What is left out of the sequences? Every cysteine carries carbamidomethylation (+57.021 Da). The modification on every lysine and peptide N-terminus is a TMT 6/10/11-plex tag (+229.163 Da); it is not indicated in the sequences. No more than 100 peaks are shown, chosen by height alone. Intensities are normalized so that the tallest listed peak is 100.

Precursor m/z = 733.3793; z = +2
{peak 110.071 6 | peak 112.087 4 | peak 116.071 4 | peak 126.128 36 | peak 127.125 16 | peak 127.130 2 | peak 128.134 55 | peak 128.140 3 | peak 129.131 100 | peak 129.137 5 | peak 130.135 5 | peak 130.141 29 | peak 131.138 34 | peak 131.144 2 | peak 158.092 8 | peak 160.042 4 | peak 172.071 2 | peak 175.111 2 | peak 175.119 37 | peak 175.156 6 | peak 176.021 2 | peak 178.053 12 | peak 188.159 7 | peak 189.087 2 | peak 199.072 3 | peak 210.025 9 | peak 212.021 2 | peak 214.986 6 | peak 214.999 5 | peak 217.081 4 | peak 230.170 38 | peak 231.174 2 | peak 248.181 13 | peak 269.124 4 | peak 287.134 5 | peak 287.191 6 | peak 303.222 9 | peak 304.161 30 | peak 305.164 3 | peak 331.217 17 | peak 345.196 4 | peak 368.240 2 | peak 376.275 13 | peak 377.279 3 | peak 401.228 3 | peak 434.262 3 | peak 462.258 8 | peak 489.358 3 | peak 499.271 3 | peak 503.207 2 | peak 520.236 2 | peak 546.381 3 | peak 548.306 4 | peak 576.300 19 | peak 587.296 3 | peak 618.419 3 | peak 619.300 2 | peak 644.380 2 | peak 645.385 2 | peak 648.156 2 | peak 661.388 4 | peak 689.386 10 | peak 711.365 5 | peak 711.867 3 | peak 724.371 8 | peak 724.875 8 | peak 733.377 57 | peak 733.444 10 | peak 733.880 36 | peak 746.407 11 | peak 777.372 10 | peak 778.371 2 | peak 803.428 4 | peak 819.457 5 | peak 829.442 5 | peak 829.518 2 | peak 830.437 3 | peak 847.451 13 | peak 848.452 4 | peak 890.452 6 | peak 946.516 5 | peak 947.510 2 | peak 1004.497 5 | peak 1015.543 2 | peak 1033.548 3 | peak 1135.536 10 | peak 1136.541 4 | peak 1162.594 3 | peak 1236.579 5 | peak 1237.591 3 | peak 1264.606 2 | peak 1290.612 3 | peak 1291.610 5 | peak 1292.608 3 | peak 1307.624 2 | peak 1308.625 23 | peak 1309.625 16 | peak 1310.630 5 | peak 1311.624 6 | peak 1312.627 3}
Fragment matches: 175.119 y1, 304.161 y2, 520.236 y4, 619.300 y5, 777.372 y7, 890.452 y8, 1004.497 y9, 1135.536 y10, 331.217 b1, 462.258 b2, 576.300 b3, 689.386 b4, 746.407 b5, 847.451 b6, 946.516 b7, 1033.548 b8, 1162.594 b9, 158.092 y1-NH3, 287.134 y2-NH3, 503.207 y4-NH3, 829.442 b6-H2O, 1015.543 b8-H2O, 303.222 a1, 434.262 a2, 548.306 a3, 661.388 a4, 819.457 a6, 724.371 parent-H2O++, 733.377 parent++, 189.087 int. SE-CO, 199.072 int. SE-H2O, 217.081 int. SE, 112.087 immonium R-NH3, 230.170 tag ion, 126.128 tag reporter, 127.125 tag reporter, 127.130 tag reporter, 128.134 tag reporter, 128.140 tag reporter, 129.131 tag reporter, 129.137 tag reporter, 130.135 tag reporter, 130.141 tag reporter, 131.138 tag reporter, 131.144 tag reporter, 231.174 tag ion 13C, 305.164 y2 13C, 724.875 parent-H2O++ 13C, 733.880 parent++ 13C, 778.371 y7 13C, 848.452 b6 13C, 1136.541 y10 13C
First choice: TMNLGTVSEER
Conf.: 99%
Modified residues: only the fixed ones | Chemical formula: C57[13C]4H105N16[15N]O22S | Precursor error: -0.3 ppm | Intensity explained: 75% | Neutral mass: 1464.744 Da | Stretches of unproven order: none

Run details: Digestion of the proteins employed trypsin.